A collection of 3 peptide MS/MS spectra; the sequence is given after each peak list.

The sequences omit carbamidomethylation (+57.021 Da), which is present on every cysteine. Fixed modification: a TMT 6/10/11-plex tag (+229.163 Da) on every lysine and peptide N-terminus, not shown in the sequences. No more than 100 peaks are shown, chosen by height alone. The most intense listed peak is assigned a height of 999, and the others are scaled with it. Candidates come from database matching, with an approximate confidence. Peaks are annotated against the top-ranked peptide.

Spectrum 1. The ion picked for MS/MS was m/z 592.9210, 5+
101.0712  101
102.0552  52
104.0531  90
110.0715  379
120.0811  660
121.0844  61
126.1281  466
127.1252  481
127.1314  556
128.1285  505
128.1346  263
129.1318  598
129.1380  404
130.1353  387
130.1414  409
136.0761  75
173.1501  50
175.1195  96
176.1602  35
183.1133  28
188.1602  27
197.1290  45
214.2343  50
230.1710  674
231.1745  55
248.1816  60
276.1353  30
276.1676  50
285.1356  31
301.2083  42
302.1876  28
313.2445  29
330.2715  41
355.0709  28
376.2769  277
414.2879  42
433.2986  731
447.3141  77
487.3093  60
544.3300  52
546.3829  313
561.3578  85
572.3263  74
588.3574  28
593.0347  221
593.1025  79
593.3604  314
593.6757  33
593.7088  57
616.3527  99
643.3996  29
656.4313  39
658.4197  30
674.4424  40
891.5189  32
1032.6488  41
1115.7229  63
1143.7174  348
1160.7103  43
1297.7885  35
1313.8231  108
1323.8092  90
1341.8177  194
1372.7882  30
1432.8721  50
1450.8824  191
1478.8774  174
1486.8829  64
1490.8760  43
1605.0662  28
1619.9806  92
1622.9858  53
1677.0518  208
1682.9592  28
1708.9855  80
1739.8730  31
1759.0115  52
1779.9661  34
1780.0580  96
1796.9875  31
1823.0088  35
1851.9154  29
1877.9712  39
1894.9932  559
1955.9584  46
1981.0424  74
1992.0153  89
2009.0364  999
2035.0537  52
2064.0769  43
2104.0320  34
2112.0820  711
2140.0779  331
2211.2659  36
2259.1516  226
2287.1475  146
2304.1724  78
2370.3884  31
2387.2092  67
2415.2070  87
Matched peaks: 101.0712 = Q immonium | 104.0531 = M immonium | 120.0811 = F immonium | 121.0844 = F immonium isotope | 126.1281 = reporter | 127.1252 = reporter | 127.1314 = reporter | 128.1285 = reporter | 128.1346 = reporter | 129.1318 = reporter | 129.1380 = reporter | 130.1353 = reporter | 130.1414 = reporter | 230.1710 = tag ion | 231.1745 = tag ion isotope | 276.1353 = int FQ | 301.2083 = b1 | 376.2769 = y1 | 433.2986 = y2 | 546.3829 = y3 | 588.3574 = b4 | 656.4313 = y4-H2O | 674.4424 = y4 | 1032.6488 = b6 | 1160.7103 = b7 | 1779.9661 = b13 | 1877.9712 = b14-NH3 | 1894.9932 = b14 | 1981.0424 = a15 | 1992.0153 = b15-NH3 | 2009.0364 = b15 | 2112.0820 = a16 | 2140.0779 = b16 | 2259.1516 = a17 | 2287.1475 = b17 | 2387.2092 = a18 | 2415.2070 = b18
Peptide call: ALSSSKQSSSSRDDNMFQIGK, probability 99%
Explained intensity: 69%; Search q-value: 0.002

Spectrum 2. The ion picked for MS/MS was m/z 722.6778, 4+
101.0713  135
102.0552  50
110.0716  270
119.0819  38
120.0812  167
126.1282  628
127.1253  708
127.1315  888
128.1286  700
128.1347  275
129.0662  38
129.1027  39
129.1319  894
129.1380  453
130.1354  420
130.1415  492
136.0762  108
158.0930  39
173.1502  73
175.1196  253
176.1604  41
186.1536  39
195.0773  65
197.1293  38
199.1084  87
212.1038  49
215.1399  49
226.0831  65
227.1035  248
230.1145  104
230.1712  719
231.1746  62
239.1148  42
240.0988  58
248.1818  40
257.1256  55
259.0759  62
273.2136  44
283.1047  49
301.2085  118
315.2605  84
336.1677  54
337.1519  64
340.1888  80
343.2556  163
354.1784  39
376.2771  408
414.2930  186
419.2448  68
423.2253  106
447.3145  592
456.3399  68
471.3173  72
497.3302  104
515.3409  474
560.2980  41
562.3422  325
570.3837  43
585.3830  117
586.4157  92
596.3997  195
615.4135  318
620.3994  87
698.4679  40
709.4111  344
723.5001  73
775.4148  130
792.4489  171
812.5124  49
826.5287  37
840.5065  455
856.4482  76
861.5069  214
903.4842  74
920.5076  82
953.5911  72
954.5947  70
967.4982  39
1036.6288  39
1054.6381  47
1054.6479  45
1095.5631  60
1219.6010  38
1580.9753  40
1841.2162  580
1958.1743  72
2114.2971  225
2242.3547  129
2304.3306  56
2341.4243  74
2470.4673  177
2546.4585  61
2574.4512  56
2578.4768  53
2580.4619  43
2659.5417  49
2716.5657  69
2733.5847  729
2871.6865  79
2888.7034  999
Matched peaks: 101.0713 = Q immonium | 102.0552 = E immonium | 126.1282 = reporter | 127.1253 = reporter | 127.1315 = reporter | 128.1286 = reporter | 128.1347 = reporter | 129.1319 = reporter | 129.1380 = reporter | 130.1354 = reporter | 130.1415 = reporter | 158.0930 = y1-NH3 | 175.1196 = y1 | 230.1712 = tag ion | 231.1746 = tag ion isotope | 315.2605 = a1 | 343.2556 = b1 | 419.2448 = y3 | 456.3399 = b2 | 585.3830 = b3 | 698.4679 = b4 | 775.4148 = y6 | 826.5287 = b5 | 1219.6010 = y10
Peptide call: LIELQAGKKSLEDQVEMLR, probability 90%
Explained intensity: 41%; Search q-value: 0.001

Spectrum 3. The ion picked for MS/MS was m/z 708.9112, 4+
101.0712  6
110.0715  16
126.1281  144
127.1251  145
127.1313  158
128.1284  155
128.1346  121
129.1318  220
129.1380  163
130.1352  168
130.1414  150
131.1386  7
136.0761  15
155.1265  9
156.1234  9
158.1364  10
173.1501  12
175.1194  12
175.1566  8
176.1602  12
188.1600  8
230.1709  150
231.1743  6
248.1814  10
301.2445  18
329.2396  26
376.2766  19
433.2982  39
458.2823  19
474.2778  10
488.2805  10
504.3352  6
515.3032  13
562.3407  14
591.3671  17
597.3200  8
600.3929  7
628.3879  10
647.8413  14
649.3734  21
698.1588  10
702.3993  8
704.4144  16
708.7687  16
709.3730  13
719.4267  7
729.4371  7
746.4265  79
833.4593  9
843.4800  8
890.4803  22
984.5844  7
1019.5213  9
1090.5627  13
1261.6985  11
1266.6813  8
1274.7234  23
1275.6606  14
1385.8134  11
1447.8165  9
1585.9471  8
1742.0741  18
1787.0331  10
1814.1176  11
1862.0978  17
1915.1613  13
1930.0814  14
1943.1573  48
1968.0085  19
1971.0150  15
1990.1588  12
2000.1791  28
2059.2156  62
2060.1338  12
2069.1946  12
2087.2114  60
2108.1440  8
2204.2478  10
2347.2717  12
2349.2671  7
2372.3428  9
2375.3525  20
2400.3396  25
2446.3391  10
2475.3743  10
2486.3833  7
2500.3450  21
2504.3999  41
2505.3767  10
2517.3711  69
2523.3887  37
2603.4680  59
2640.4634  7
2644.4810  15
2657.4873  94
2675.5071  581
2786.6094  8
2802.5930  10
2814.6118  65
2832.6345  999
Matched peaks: 101.0712 = Q immonium | 126.1281 = reporter | 127.1251 = reporter | 127.1313 = reporter | 128.1284 = reporter | 128.1346 = reporter | 129.1318 = reporter | 129.1380 = reporter | 130.1352 = reporter | 130.1414 = reporter | 131.1386 = reporter | 230.1709 = tag ion | 231.1743 = tag ion isotope | 301.2445 = a1 | 329.2396 = b1 | 376.2766 = y1 | 433.2982 = y2 | 458.2823 = b2 | 515.3032 = b3 | 562.3407 = y3 | 600.3929 = a4 | 628.3879 = b4 | 649.3734 = y4 | 704.4144 = prec-H2O(4+) | 729.4371 = b5 | 746.4265 = y5 | 833.4593 = y6 | 843.4800 = b6 | 890.4803 = y7 | 1019.5213 = y8 | 1090.5627 = y9 | 1385.8134 = b9 | 1447.8165 = y10 | 1814.1176 = b11 | 1862.0978 = y12 | 1915.1613 = a12 | 1943.1573 = b12 | 1990.1588 = y13 | 2000.1791 = b13 | 2059.2156 = a14 | 2069.1946 = b14-H2O | 2087.2114 = b14 | 2372.3428 = a17 | 2375.3525 = y17 | 2400.3396 = b17 | 2486.3833 = y18-H2O | 2504.3999 = y18 | 2832.6345 = prec
Peptide call: VEGITNQGKKAEGSPSEGK, probability 99%
Explained intensity: 70%; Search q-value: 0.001

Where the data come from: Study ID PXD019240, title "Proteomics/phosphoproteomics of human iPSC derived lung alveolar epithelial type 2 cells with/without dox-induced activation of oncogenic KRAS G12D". The material is from Homo sapiens. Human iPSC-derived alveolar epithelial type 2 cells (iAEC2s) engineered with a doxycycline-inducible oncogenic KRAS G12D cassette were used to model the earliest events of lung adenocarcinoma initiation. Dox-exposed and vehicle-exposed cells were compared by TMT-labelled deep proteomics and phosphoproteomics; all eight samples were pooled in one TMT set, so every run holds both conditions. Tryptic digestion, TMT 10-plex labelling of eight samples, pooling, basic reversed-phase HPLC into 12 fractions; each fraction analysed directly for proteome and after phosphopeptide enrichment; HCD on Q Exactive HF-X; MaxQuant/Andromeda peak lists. The protease used was trypsin. Analysis was carried out on Q Exactive HF-X. Peaks come from MaxQuant's processed lists, in which most multiply charged fragments are given as 1+.